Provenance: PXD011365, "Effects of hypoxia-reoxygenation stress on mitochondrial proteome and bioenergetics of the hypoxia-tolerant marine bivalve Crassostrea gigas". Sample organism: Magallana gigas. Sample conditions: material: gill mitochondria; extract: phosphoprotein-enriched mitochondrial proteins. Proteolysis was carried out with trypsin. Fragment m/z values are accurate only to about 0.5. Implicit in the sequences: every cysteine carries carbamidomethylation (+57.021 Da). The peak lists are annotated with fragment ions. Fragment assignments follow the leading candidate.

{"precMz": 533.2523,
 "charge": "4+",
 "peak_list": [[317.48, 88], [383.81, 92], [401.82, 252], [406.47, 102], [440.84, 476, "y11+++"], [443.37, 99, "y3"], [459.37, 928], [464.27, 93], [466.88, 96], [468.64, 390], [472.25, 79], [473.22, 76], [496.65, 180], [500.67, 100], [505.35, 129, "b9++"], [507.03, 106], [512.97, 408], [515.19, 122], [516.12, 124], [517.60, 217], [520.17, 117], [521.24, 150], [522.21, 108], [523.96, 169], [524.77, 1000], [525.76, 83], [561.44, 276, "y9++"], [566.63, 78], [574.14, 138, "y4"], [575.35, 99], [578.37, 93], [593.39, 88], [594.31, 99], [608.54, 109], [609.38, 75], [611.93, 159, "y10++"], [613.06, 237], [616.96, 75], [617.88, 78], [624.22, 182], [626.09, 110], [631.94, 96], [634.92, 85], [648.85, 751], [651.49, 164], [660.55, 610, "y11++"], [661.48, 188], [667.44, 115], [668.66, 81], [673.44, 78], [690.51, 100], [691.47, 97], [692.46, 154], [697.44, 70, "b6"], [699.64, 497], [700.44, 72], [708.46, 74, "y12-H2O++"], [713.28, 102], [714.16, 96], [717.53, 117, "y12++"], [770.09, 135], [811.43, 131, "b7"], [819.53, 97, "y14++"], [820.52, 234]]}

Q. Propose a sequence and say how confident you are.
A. LEHLGM[+15.9949]NPTAEAYLMMHR (98%)

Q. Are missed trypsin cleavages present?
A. None were missed.

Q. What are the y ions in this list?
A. y3, y4, y9, y10, y11, y12 and y14.